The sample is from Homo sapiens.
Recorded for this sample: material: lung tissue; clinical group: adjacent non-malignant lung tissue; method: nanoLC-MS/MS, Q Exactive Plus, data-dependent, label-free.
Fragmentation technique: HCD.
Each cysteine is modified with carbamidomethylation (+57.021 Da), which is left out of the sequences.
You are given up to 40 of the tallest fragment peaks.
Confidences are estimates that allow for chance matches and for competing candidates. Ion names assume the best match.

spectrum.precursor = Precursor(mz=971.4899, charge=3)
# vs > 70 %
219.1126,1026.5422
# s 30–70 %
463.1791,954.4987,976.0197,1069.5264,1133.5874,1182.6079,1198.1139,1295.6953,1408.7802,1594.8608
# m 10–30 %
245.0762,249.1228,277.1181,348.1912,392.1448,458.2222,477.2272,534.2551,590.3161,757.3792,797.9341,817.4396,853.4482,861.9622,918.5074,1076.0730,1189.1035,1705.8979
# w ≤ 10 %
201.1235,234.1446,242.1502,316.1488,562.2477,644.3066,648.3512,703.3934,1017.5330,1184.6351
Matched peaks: y2 +SK = 234.14 | y3 +N = 348.19 | y4 +E = 477.23 | y5 +L = 590.32 | y6 +L = 703.39 | y7 +N = 817.44 | y8 +H = 954.50 | y9 +D = 1069.53 | y10 +L = 1182.61 | y11 +I = 1295.70 | y11^2 = 648.35 | y12 +L = 1408.78 | y13 +W = 1594.86 | y13^2 = 797.93 | y14^2 +Q = 861.96 | y15^2 +L = 918.51 | y16^2 +D = 976.02 | y17^2 +T = 1026.54 | y18^2 +V = 1076.07 | y14-17 = 1705.90 | y14-17^2 = 853.45 | y17-18^2 = 1017.53 | y20-17^2 = 1189.10 | internal-VT = 201.12 | internal-AF = 219.11 | internal-LQ = 242.15 | internal-FE-28 = 249.12 | internal-FE = 277.12 | internal-VTD = 316.15 | internal-TDLQ = 458.22
First choice: [Carbamyl]-EKAFENVTDLQWLILDHNLLENSK
Conf.: likely, 80%
Not ruled out: EK[Carbamyl]AFENVTDLQWLILDHNLLENSK (long shot, 5%)
The site of the modification is ambiguous.
Protein match: Lumican (LUM, P51884)
Residues: 83-106
Organism: Homo sapiens
Neutral mass: 2911.448 Da